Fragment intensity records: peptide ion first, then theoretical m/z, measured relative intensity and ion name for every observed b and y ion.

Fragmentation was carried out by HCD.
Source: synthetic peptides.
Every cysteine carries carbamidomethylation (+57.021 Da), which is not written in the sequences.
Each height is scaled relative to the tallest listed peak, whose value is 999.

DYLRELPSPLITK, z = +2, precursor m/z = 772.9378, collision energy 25
147.113: 245 [y1]
248.160: 839 [y2]
279.098: 36 [b2]
361.245: 258 [y3]
536.277: 216 [b9(2+)]
548.283: 37 [b4]
571.381: 270 [y5]
592.819: 290 [b10(2+)]
649.361: 99 [b11(2+)]
677.325: 74 [b5]
699.885: 177 [b12(2+)]
715.424: 999 [y12(2+)]
755.466: 240 [y7]
790.409: 437 [b6]
974.494: 492 [b8]
1184.631: 719 [b10]
1297.715: 810 [b11]
1398.763: 240 [b12]

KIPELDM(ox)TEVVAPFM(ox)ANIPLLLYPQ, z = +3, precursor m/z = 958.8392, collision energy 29
147.076: 111 [y1]
242.186: 13 [b2]
244.129: 999 [y2]
407.193: 101 [y3]
468.282: 3 [b4]
520.277: 5 [y4]
537.263: 12 [b9(2+)]
581.366: 5 [b5]
586.797: 23 [b10(2+)]
636.331: 17 [b11(2+)]
671.850: 11 [b12(2+)]
696.393: 6 [b6]
720.376: 3 [b13(2+)]
793.910: 4 [b14(2+)]
843.497: 21 [y7]
867.428: 10 [b15(2+)]
902.947: 7 [b16(2+)]
944.476: 8 [b8]
959.968: 20 [b17(2+)]
1016.510: 82 [b18(2+)]
1065.036: 4 [b19(2+)]
1073.518: 25 [b9]
1121.578: 5 [b20(2+)]
1172.587: 41 [b10]
1178.121: 10 [b21(2+)]
1234.663: 6 [b22(2+)]
1271.655: 70 [b11]
1342.692: 123 [b12]
1532.818: 5 [y13]
1586.813: 7 [b14]
1804.886: 3 [b16]

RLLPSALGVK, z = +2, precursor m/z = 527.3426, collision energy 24
147.113: 999 [y1]
246.181: 211 [y2]
270.192: 27 [b2]
303.203: 454 [y3]
319.703: 27 [b6(2+)]
376.245: 124 [b7(2+)]
383.277: 163 [b3]
404.756: 442 [b8(2+)]
416.287: 114 [y4]
454.290: 127 [b9(2+)]
487.324: 31 [y5]
567.361: 39 [b5]
638.398: 239 [b6]
671.409: 126 [y7]
751.482: 293 [b7]
784.493: 19 [y8]
808.504: 719 [b8]
897.577: 105 [y9]
907.572: 859 [b9]

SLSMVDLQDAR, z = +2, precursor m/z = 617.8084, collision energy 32
175.119: 94 [y1]
201.123: 474 [b2]
246.156: 346 [y2]
288.155: 347 [b3]
361.183: 80 [y3]
408.714: 27 [y7(2+)]
419.196: 54 [b4]
489.242: 168 [y4]
518.264: 30 [b5]
602.326: 396 [y5]
717.353: 919 [y6]
746.375: 26 [b7]
816.421: 768 [y7]
947.461: 336 [y8]
1034.494: 999 [y9]

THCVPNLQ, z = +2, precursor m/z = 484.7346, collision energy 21
147.076: 958 [y1]
239.114: 83 [b2]
260.160: 311 [y2]
298.136: 11 [b5(2+)]
355.158: 112 [b6(2+)]
374.203: 21 [y3]
399.145: 104 [b3]
411.700: 297 [b7(2+)]
471.256: 533 [y4]
498.213: 814 [b4]
570.325: 5 [y5]
595.266: 28 [b5]
709.309: 556 [b6]
730.355: 7 [y6]
822.393: 999 [b7]

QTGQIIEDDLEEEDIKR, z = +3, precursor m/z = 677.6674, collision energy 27
175.119: 81 [y1]
208.653: 7 [y3(2+)]
230.114: 106 [b2]
266.166: 6 [y4(2+)]
287.135: 203 [b3]
303.214: 52 [y2]
330.687: 28 [y5(2+)]
395.209: 54 [y6(2+)]
415.194: 36 [b4]
416.298: 61 [y3]
459.730: 51 [y7(2+)]
516.272: 92 [y8(2+)]
528.278: 47 [b5]
531.325: 69 [y4]
573.786: 78 [y9(2+)]
631.299: 173 [y10(2+)]
641.362: 24 [b6]
660.367: 139 [y5]
695.820: 625 [y11(2+)]
752.362: 999 [y12(2+)]
789.410: 231 [y6]
808.904: 445 [y13(2+)]
872.934: 16 [y14(2+)]
885.431: 8 [b8]
901.444: 263 [y15(2+)]
918.453: 221 [y7]
951.968: 72 [y16(2+)]
1000.458: 42 [b9]
1031.537: 60 [y8]
1146.564: 36 [y9]
1242.585: 12 [b11]
1261.591: 67 [y10]
1390.633: 81 [y11]
1503.717: 18 [y12]